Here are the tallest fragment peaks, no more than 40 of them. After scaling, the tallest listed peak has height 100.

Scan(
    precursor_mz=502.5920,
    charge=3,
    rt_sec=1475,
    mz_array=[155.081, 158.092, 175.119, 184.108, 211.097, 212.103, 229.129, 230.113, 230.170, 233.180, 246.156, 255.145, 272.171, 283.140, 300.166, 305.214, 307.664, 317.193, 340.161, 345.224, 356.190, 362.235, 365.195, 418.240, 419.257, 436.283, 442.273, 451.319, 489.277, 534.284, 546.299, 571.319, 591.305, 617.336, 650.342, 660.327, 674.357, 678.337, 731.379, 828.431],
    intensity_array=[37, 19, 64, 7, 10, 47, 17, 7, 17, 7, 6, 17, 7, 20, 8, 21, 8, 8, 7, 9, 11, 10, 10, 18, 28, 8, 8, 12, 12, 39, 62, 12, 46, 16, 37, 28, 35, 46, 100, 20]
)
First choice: [TMTpro]-GGDGSPGGAGATAAR
Match confidence: very strong
Other contenders: none
Chemical formula: C54[13C]7H101N19[15N]2O23; Calculated mass: 1504.7555 Da; Share of listed intensity explained: 84%; Backbone bonds with an ion: 14 of 14; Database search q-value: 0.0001; From protein: Membrane-associated progesterone receptor component 2 (Pgrmc2, Q5XIU9); Residues: 20-34; Precursor neutral mass: 1504.754 Da
Explained peaks: 155.08 internal PG | 158.09 y1-NH3+ | 175.12 y1+ | 212.10 internal PGG | 229.13 y2-NH3+ | 230.11 internal GAT | 246.16 y2+ | 283.14 internal PGGA | 300.17 y3-NH3+ | 305.21 tag ion | 317.19 y3+ | 340.16 internal PGGAG | 362.24 b1+ | 418.24 y4+ | 419.26 b2+ | 489.28 y5+ | 534.28 b3+ | 546.30 y6+ | 591.31 b4+ | 617.34 y7+ | 650.34 a5+ | 660.33 b5-H2O+ | 674.36 y8+ | 678.34 b5+ | 731.38 y9+ | 828.43 y10+

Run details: The analysed material came from Rattus norvegicus. The sample: strain: Wistar (RjHan:WI), male; material: liver; fraction: 2. Digestion: trypsin. Acquisition details: instrument Q Exactive HF, fragmentation HCD.